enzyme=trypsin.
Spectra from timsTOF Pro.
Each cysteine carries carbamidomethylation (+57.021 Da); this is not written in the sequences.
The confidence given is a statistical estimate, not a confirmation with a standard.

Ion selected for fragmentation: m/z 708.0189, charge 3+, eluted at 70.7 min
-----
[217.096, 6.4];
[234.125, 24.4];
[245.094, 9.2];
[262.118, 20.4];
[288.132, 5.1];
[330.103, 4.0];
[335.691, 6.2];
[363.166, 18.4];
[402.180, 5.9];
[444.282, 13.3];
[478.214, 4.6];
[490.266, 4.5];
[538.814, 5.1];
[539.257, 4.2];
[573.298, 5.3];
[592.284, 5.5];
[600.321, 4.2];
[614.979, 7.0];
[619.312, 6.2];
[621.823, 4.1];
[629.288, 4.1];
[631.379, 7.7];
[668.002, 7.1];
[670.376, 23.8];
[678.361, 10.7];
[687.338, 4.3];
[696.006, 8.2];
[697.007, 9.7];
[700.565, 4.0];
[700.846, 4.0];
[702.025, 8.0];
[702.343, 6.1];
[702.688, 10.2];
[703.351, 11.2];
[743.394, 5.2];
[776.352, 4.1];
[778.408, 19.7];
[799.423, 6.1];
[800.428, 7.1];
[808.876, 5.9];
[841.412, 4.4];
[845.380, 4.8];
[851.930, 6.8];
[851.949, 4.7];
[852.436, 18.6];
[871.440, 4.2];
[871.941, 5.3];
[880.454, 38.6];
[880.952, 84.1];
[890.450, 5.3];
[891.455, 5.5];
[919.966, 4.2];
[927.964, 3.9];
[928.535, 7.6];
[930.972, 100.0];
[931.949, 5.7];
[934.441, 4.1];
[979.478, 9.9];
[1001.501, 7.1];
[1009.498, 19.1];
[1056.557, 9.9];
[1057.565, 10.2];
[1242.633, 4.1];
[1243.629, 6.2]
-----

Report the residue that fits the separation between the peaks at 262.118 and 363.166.
The step is 101.048; threonine (T) has residue mass 101.048 and matches it.

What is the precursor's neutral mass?
2121.035 Da. Working: subtract the proton mass 1.00728 from the m/z, then multiply by 3.

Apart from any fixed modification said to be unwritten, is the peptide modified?
Negative.

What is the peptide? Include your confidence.
NFTGFAELWEKEPEPTVK, probability 99%

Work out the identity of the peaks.
- 234.13: a2
- 245.09: b2-17
- 262.12: b2
- 335.69: y6^2
- 363.17: b3
- 402.18: b4-18
- 444.28: y4
- 621.82: y10^2
- 670.38: y6
- 678.36: y11^2
- 702.03: parent-18^3
- 702.34: parent-17^3
- 778.41: y13^2
- 799.42: y7
- 851.93: y14^2
- 871.44: y15-18^2
- 871.94: y15-17^2
- 880.45: y15^2
- 930.97: y16^2
- 979.48: b17-18^2
- 1056.56: y9
- 1057.57: y9 13C
- 1242.63: y10
- 1243.63: y10 13C

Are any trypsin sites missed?
1 found, after K11.

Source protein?
AAA+ ATPase domain-containing protein (EDS130_LOCUS8074, A0A813XL64, Adineta ricciae), residues 1125 to 1142; number of other genes with the same peptide: 3.